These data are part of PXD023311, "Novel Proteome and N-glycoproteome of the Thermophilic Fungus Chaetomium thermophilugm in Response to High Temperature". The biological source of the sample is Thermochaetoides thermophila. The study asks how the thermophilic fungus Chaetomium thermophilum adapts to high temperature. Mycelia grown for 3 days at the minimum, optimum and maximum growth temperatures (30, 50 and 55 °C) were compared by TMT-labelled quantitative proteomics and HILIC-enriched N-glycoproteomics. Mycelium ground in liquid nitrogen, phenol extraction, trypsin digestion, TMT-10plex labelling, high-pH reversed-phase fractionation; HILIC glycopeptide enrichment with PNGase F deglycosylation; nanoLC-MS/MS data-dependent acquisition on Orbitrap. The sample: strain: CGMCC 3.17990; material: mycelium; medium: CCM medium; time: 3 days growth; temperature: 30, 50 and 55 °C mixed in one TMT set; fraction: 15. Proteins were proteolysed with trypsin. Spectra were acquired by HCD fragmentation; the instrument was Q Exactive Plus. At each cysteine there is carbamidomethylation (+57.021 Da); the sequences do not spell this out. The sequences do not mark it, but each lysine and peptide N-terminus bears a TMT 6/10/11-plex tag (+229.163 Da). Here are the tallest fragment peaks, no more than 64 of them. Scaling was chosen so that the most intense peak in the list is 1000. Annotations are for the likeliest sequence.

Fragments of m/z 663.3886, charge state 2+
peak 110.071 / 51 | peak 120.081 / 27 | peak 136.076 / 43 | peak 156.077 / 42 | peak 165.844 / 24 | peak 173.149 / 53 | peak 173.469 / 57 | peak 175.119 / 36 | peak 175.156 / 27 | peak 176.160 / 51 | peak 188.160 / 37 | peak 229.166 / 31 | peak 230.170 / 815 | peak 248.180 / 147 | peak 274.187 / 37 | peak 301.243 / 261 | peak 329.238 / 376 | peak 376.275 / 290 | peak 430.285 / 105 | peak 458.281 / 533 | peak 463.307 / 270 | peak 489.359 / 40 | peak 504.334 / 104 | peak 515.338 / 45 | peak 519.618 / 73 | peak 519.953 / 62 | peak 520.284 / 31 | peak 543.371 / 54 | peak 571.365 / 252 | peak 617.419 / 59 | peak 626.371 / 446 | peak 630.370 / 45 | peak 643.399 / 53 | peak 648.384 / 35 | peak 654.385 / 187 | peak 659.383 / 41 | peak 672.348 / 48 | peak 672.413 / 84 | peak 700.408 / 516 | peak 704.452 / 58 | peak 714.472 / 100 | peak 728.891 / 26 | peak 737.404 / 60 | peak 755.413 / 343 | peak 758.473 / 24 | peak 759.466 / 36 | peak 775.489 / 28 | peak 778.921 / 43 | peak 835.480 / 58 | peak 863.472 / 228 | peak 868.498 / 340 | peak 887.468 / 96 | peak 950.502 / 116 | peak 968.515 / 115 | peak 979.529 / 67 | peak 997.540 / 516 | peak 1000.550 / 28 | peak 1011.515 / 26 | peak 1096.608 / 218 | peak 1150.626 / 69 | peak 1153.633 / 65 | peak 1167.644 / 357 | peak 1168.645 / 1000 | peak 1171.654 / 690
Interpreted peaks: 376.275 y1 | 463.307 y2 | 626.371 y3 | 755.413 y4 | 868.498 y5 | 997.540 y6 | 329.238 b1 | 458.281 b2 | 571.365 b3 | 700.408 b4 | 863.472 b5 | 950.502 b6 | 737.404 y4-H2O | 979.529 y6-H2O | 301.243 a1 | 430.285 a2 | 543.371 a3 | 672.413 a4 | 835.480 a5 | 654.385 p-H2O++ | 136.076 imm(Y) | 230.170 intact tag
Possible peptides:
#1 VELEYSK [0.99]
Mods: only the fixed ones; Chemical formula: C55[13C]8H102N10[15N]2O18; Theoretical neutral mass: 1324.7644 Da; Intensity explained: 58%; Bond coverage: 6 of 6; From protein: Guanylate kinase (CTHT_0035690, G0S705); Observed mass: 1324.763 Da; Residues whose order the peaks leave open: none